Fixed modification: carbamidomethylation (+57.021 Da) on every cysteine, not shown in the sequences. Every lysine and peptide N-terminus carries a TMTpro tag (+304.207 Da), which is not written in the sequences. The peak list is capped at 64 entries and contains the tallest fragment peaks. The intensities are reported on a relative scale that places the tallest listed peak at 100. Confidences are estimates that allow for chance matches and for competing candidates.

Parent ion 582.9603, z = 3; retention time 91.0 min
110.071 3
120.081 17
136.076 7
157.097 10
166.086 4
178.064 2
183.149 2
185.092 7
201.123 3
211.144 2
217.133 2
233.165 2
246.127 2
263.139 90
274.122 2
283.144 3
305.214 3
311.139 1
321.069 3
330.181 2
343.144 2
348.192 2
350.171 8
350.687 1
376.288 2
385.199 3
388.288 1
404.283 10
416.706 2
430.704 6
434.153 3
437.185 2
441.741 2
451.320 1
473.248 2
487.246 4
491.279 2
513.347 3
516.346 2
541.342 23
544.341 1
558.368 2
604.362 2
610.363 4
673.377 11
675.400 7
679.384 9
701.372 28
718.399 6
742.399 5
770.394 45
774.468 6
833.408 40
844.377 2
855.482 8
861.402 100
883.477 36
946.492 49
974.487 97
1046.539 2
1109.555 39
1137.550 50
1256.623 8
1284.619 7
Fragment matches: 166.086: y1 +F | 263.139: y2 +P | 350.171: y3 +S | 404.283: b1 +V | 541.342: b2 +H | 701.372: b3 +C | 861.402: b4 +C | 974.487: b5 +L | 1137.550: b6 +Y | 1284.619: b7 +F | 376.288: a1 | 513.347: a2 | 673.377: a3 | 833.408: a4 | 946.492: a5 | 1109.555: a6 | 1256.623: a7 | 157.097: internal SP-CO | 185.092: internal SP | 201.123: internal IS | 246.127: internal CL-CO | 274.122: internal CL | 283.144: internal YF-CO | 311.139: internal YF | 321.069: internal CC | 330.181: internal FIS-H2O | 348.192: internal FIS | 434.153: internal CCL | 437.185: internal CLY | 110.071: imm. H | 120.081: imm. F | 136.076: imm. Y | 305.214: intact tag
Ranked matches:
1. VHCCLYFISPF - 99%
Formula: C76[13C]7H120N16[15N]2O19S2 | Error: -0.2 ppm | Explained intensity: 79% | Backbone bonds with an ion: 10 of 10 | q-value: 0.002 | Order not fixed by the main ion series: none

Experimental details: Species: Rattus norvegicus. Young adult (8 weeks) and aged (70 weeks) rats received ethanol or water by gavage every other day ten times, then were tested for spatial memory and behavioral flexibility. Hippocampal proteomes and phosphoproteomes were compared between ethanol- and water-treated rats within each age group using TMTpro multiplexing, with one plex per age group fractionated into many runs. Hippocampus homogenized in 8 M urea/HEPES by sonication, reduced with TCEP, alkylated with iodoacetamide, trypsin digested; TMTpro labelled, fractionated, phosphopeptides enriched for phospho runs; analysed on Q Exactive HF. Protein digestion was performed with trypsin. Data acquired on Q Exactive HF.